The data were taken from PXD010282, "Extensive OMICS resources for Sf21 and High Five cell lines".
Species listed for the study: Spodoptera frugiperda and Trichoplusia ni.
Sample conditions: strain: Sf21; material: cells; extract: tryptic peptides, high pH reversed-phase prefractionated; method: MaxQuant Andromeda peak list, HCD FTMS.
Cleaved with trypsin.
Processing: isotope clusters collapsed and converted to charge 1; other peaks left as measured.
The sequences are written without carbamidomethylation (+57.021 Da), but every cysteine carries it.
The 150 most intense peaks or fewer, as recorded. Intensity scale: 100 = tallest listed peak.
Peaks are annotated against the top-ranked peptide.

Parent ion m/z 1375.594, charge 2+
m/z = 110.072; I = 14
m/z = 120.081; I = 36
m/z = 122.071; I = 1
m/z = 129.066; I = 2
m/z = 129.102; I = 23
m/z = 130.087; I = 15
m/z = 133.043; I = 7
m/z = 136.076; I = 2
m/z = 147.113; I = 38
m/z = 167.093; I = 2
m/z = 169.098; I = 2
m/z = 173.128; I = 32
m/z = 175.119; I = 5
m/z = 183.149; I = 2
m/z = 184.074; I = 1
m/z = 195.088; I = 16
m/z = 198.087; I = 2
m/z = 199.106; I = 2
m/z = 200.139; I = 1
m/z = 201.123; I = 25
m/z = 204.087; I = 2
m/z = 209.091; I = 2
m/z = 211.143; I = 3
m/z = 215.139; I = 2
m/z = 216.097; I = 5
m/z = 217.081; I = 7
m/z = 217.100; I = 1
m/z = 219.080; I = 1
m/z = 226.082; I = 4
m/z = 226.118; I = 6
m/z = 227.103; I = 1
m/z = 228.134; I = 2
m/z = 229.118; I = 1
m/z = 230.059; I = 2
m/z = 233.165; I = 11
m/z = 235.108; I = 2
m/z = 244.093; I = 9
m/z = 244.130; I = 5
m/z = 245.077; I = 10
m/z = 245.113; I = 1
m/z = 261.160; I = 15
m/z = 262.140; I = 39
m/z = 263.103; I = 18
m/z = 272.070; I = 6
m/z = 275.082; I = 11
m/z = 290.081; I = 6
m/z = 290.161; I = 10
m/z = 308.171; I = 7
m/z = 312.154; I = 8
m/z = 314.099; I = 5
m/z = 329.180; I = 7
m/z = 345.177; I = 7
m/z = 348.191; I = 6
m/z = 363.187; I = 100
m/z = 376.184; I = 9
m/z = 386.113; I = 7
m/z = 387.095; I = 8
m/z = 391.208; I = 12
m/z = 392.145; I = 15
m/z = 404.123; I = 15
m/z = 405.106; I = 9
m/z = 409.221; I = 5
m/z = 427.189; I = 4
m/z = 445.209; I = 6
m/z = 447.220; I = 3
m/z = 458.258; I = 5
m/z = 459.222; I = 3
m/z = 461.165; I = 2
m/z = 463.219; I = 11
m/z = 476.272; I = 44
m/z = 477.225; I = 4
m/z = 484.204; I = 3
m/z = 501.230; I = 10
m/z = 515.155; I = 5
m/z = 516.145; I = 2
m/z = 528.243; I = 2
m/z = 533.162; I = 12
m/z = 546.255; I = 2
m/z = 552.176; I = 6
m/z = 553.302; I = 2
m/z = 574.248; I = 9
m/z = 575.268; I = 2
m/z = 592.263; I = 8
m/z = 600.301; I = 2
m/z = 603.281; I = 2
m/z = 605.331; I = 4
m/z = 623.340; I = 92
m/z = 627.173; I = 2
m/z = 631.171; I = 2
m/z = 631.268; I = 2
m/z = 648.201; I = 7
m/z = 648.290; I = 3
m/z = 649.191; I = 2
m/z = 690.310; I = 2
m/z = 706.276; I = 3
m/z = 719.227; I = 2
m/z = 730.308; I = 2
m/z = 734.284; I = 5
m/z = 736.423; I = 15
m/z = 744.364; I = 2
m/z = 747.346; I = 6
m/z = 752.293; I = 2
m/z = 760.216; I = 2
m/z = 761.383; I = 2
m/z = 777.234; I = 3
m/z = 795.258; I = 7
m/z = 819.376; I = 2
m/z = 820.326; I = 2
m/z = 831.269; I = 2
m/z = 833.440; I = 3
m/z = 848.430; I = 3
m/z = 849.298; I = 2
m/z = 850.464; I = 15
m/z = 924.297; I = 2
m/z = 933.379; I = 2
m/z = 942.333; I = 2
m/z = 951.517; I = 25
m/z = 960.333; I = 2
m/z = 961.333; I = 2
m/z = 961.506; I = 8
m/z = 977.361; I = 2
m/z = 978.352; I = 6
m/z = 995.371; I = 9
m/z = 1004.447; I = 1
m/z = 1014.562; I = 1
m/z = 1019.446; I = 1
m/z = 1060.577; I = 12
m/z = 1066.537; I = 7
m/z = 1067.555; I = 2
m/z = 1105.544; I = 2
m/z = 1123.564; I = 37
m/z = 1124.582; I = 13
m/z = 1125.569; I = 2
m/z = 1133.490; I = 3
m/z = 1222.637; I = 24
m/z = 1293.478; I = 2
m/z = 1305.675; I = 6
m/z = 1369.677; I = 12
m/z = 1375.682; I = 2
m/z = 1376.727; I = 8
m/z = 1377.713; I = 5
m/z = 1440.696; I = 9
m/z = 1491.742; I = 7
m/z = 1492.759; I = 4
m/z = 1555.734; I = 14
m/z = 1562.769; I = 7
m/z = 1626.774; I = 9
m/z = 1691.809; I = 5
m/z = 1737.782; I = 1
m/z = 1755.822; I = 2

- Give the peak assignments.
  147.113 y1, 262.140 y2, 363.187 y3, 476.272 y4, 623.340 y5, 736.423 y6, 850.464 y7, 951.517 y8, 1066.537 y9, 1123.564 y10, 1222.637 y11, 1369.677 y12, 1440.696 y13, 1555.734 y14, 1626.774 y15, 1755.822 y16, 201.123 b2, 348.191 b3, 463.219 b4, 592.263 b5, 752.293 b6, 995.371 b8, 129.102 y1-H2O, 130.087 y1-NH3, 244.130 y2-H2O, 245.113 y2-NH3, 345.177 y3-H2O, 458.258 y4-H2O, 605.331 y5-H2O, 833.440 y7-NH3, 1105.544 y10-H2O, 1305.675 y12-CH4SO, 1491.742 y14-CH4SO, 1562.769 y15-CH4SO, 1691.809 y16-CH4SO, 1737.782 y16-H2O, 445.209 b4-H2O, 574.248 b5-H2O, 734.284 b6-H2O, 849.298 b7-NH3, 977.361 b8-H2O, 978.352 b8-NH3, 173.128 a2, 198.087 internal TN-H2O, 200.139 internal NI-CO, 215.139 internal IT, 216.097 internal TN, 217.081 internal DT, 219.080 internal AM[Oxidation], 226.082 internal NE-H2O, 228.134 internal NI, 233.165 internal LF-CO, 235.108 internal FD-CO, 244.093 internal NE, 245.077 internal DE, 261.160 internal LF, 263.103 internal FD, 272.070 internal EC-H2O, 275.082 internal CN, 290.081 internal EC, 329.180 internal TNI, 376.184 internal LFD, 386.113 internal ECN-H2O, 387.095 internal DEC-H2O, 392.145 internal FDE, 404.123 internal ECN, 405.106 internal DEC, 533.162 internal ECNE, 552.176 internal FDEC, 120.081 imm. F, 133.043 imm. C(cam), 217.100 internal TN M+1

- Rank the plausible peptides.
  1. SLFDECNEEADAM[Oxidation]VGDTNIFITDK (confidence 99%)

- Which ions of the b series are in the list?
  b2, b3, b4, b5, b6 and b8.

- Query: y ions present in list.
  y1, y2, y3, y4, y5, y6, y7, y8, y9, y10, y11, y12, y13, y14, y15 and y16.

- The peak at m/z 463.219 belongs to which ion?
  The signal at m/z 463.219 corresponds to b4, namely the first 4 residues (SLFD), charge 1+.